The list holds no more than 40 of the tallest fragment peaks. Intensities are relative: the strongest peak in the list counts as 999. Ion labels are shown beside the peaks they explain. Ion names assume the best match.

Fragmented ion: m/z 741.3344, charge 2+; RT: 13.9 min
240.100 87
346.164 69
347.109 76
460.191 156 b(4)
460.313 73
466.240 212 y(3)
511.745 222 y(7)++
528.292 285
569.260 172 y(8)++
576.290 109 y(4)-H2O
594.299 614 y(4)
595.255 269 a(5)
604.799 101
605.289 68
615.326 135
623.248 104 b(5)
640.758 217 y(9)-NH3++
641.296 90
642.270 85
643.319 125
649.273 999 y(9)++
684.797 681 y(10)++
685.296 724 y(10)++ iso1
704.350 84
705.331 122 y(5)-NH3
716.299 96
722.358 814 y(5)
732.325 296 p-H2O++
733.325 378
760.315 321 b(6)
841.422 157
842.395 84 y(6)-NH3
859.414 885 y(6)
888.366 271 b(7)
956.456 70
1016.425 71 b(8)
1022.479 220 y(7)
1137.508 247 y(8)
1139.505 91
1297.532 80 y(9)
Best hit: LAC(cam)DYHQQQYR
Chance of being right: 50%
Other contenders: IAC(cam)DYHQQQYR [50%]

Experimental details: Taxonomy: Adineta vaga. Experimental condition: material: whole animal soluble protein extract. The protease used was trypsin. For these measurements the instrument was timsTOF Pro.